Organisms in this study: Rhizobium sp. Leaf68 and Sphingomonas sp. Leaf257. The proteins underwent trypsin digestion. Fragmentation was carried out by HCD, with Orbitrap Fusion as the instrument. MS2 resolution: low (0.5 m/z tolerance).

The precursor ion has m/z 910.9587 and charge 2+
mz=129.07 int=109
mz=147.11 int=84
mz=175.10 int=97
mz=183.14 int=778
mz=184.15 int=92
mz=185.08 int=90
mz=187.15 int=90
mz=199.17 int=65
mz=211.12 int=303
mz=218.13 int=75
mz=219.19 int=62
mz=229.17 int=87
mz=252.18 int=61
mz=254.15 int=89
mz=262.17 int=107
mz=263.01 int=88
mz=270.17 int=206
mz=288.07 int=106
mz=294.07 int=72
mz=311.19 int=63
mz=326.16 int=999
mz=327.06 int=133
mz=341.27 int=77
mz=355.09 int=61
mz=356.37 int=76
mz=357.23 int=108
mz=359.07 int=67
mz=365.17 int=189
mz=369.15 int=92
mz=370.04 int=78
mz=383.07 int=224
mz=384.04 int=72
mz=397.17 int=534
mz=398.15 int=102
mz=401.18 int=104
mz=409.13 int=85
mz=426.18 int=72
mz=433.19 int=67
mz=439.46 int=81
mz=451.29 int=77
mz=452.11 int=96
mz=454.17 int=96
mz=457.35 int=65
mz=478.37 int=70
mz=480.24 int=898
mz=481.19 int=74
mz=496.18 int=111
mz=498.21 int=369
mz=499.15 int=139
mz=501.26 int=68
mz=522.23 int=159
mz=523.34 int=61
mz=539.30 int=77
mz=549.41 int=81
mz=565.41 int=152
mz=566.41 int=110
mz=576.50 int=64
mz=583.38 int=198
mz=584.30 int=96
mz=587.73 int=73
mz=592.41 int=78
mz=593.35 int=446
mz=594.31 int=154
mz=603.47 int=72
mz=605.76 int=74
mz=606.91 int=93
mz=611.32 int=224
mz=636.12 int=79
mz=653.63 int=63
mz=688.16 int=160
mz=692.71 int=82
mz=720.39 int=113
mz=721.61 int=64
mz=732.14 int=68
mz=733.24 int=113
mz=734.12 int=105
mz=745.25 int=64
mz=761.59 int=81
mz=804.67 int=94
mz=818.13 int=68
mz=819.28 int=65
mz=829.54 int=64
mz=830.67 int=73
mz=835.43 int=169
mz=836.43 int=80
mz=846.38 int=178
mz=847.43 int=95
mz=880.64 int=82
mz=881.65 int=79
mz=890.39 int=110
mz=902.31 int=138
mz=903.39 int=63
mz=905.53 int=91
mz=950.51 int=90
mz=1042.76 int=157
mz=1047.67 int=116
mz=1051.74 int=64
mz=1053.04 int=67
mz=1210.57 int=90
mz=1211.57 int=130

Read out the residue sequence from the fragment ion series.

With m/z 910.9587 and charge 2+, the precursor has a neutral mass of 1819.903 Da.

y series, C-terminal residue first, counted from water plus a proton (19.018):
y1 147.11: +128.09 = K/Q
y2 218.13: +71.02 = A
y3 365.17: +147.04 = F
y4 478.37: +113.20 = L/I
y5 592.41: +114.04 = N
y6 720.39: +127.98 = K/Q
y7 835.43: +115.04 = D
y8 950.51: +115.08 = D
y10 1210.57: +260.06 = maybe E + M, or F + L/I, or L/I + M(+15.99), or P + Y; order not shown
End of the y ladder to MH+: 610.34 = residues not identified by this step

b fragments, read from the N-terminus, starting with one proton (1.007):
b2 211.12: +210.11 = maybe L/I + P; order not shown
b3 326.16: +115.04 = D
b4 397.17: +71.01 = A
b5 498.21: +101.04 = T
b6 611.32: +113.11 = L/I

Together the steps give <gap 210.11>DATL<gap 260.06>DD(K/Q)NLFA(K/Q), with each open stretch written as its mass. Mass does not tell L from I, so L stands for either.

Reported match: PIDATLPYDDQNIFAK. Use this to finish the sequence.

PI weighs 210.137, for the gap of 210.11.
PY weighs 260.116, for the gap of 260.06.
The whole peptide comes to 1819.899 Da, against 1819.903 measured.

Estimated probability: 99%
Identified fragments:
y1+	147.11
y2+	218.13
y3+	365.17
y4+	478.37
y5+	592.41
y6+	720.39
y7+	835.43
y8+	950.51
y10+	1210.57
y10++	605.76
b2+	211.12
b3+	326.16
b4+	397.17
b5+	498.21
b6+	611.32
y1-H2O+	129.07
b5-H2O+	480.24
b6-H2O+	593.35
b11-H2O+	1211.57
a2+	183.14
a4+	369.15
a6+	583.38
b4+ isotope	398.15
b5+ isotope	499.15
b6-H2O+ isotope	594.31
y7+ isotope	836.43